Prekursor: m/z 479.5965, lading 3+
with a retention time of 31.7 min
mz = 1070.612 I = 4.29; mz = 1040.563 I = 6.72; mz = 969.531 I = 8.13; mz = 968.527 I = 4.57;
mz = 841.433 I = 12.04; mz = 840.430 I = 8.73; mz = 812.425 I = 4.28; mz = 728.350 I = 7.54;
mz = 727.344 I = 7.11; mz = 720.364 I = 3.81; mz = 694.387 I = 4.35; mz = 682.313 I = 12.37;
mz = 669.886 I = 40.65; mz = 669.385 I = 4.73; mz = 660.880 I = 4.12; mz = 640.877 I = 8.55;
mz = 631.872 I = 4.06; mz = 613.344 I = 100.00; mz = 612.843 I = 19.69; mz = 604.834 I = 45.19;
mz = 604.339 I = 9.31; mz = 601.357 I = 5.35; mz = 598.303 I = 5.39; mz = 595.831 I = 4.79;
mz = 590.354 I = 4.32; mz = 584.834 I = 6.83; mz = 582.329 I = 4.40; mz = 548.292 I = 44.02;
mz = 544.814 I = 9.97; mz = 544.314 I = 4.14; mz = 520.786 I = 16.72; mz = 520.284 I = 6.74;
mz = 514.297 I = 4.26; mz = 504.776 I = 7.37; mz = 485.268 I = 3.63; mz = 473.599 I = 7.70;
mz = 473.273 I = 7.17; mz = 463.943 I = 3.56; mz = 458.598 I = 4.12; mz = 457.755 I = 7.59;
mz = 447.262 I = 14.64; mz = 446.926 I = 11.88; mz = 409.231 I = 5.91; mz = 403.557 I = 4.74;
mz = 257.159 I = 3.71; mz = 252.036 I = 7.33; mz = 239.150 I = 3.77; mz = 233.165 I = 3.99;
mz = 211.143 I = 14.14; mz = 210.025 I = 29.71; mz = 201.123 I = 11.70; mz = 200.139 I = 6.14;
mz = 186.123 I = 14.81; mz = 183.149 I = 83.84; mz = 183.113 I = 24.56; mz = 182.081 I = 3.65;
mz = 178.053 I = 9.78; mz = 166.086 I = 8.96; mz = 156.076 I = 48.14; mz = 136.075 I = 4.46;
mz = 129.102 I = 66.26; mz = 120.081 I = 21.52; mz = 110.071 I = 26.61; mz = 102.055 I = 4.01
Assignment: EVLSDAKKRDIY
Confidence: 0.99
Calculated monoisotopic mass: 1435.7671 Da
Precursor mass error: +0.4 ppm
Share of listed intensity explained: 17%
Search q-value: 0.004
Order taken from the database: E1-V2, A6-K7, K8-R9, D10-I11
Fragment ions: 102.06 [a1], 136.08 [imm Y], 182.08 [y1], 201.12 [a2], 403.56 [y10+++], 447.26 [y7++], 504.78 [y8++], 514.30 [b9++], 548.29 [y9++], 595.83 [y10-H2O++], 604.83 [y10++], 694.39 [y5]

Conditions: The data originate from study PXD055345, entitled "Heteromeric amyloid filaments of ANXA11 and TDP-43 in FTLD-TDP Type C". Organism of origin: Homo sapiens. Experimental condition: material: prefrontal cortex, sarkosyl-insoluble filament extract; clinical group: FTLD-TDP type C; extract: sarkosyl-insoluble, chymotrypsin digest; fraction: 2. The digest was prepared with chymotrypsin. Data were collected with HCD fragmentation on Q Exactive Plus.